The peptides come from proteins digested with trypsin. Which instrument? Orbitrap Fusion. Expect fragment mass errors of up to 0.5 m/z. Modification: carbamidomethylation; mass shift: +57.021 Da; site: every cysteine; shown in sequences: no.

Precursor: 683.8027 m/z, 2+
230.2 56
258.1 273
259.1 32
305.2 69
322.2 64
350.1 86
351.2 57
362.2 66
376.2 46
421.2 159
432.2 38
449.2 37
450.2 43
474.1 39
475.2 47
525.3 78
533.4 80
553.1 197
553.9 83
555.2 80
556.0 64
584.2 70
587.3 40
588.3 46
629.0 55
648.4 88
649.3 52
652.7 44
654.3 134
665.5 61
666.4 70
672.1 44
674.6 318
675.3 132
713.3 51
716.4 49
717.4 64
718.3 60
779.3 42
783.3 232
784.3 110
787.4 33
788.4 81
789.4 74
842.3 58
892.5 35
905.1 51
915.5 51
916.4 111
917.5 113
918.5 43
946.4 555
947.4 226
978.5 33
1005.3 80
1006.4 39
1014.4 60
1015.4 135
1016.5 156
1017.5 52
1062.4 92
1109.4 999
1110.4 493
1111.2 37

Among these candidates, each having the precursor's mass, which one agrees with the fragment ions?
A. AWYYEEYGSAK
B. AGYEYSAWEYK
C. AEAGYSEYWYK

A - AWYYEEYGSAK. b and y ion matches: 17 for A, 6 for B and 3 for C.

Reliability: 99%
Peak annotations: 305.2: y3+ | 362.2: y4+ | 525.3: y5+ | 654.3: y6+ | 783.3: y7+ | 946.4: y8+ | 1109.4: y9+ | 555.2: y9++ | 648.4: y10++ | 258.1: b2+ | 421.2: b3+ | 584.2: b4+ | 713.3: b5+ | 842.3: b6+ | 1005.3: b7+ | 1062.4: b8+ | 230.2: a2+ | 674.6: prec-H2O++ | 784.3: y7+ isotope | 947.4: y8+ isotope | 1006.4: b7+ isotope | 1110.4: y9+ isotope